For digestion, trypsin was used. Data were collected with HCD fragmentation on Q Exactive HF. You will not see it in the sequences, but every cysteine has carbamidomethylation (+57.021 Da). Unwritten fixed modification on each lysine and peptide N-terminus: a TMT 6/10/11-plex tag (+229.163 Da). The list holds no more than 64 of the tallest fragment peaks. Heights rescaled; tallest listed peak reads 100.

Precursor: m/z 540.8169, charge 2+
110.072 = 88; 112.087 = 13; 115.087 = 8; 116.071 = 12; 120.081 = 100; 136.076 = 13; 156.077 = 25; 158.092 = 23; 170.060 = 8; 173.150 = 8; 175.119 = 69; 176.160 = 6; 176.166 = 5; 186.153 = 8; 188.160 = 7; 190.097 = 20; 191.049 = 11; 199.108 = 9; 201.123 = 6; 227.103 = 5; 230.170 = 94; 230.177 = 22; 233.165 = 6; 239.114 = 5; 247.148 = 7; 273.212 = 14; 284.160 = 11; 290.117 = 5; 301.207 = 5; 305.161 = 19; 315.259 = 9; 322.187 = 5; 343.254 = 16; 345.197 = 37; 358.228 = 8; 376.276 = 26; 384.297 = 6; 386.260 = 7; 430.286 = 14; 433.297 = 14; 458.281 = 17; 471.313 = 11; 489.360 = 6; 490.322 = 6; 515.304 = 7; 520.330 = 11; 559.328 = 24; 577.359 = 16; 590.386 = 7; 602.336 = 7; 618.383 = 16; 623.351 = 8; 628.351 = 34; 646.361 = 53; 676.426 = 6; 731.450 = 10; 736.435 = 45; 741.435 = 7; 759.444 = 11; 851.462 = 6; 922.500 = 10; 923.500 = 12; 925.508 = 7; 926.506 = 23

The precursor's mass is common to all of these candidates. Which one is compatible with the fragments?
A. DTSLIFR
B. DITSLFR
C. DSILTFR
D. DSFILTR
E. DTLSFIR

B, which is DITSLFR.

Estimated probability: 99%
Fragment matches:
112.087 → imm(R-NH3)
120.081 → imm(F)
158.092 → y1-NH3
175.119 → y1
201.123 → int(SL)
230.170 → cleaved tag
305.161 → y2-NH3
322.187 → y2
345.197 → b1
430.286 → a2
458.281 → b2
559.328 → b3
623.351 → y5
628.351 → b4-H2O
646.361 → b4
731.450 → a5
736.435 → y6
741.435 → b5-H2O
759.444 → b5